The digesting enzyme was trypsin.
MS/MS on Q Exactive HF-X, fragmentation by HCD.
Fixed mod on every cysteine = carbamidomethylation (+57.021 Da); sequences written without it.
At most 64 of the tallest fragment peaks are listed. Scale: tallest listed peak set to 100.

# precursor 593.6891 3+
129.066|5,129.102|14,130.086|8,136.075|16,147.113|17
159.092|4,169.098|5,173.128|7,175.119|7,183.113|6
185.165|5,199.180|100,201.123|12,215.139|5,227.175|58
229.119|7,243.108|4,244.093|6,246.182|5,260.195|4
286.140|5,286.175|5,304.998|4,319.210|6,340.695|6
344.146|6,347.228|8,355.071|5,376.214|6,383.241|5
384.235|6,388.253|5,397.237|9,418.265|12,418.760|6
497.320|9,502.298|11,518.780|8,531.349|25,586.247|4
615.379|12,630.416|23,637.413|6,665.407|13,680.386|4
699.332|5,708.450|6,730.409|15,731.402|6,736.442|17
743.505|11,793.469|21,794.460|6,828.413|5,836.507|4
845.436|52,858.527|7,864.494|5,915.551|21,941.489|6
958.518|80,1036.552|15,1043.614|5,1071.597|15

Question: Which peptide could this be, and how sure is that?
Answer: LNRLPAAGAGDLVLATVK
Posterior probability: 99%
Runners-up: none

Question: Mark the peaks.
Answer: 147.113 is y1+, 246.182 is y2+, 347.228 is y3+, 418.265 is y4+, 531.349 is y5+, 630.416 is y6+, 743.505 is y7+, 858.527 is y8+, 915.551 is y9+, 1043.614 is y11+, 384.235 is b3+, 497.320 is b4+, 665.407 is b6+, 736.442 is b7+, 793.469 is b8+, 397.237 is b8++, 864.494 is b9+, 1036.552 is b11+, 518.780 is b11++, 129.102 is y1-H2O+, 130.086 is y1-NH3+, 201.123 is y4-NH3++, 637.413 is a6+, 708.450 is a7+, 836.507 is a9+, 244.093 is int AGD, 286.140 is int GDL, 286.175 is int LAT

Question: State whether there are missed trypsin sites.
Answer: Uncut after R3; total 1.

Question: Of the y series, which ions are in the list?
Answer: y1, y2, y3, y4, y5, y6, y7, y8, y9 and y11.

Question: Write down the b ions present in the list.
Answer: b3, b4, b6, b7, b8, b9 and b11.

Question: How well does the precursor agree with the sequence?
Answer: Compared with the calculated m/z (593.6877), the error amounts to +2.3 ppm.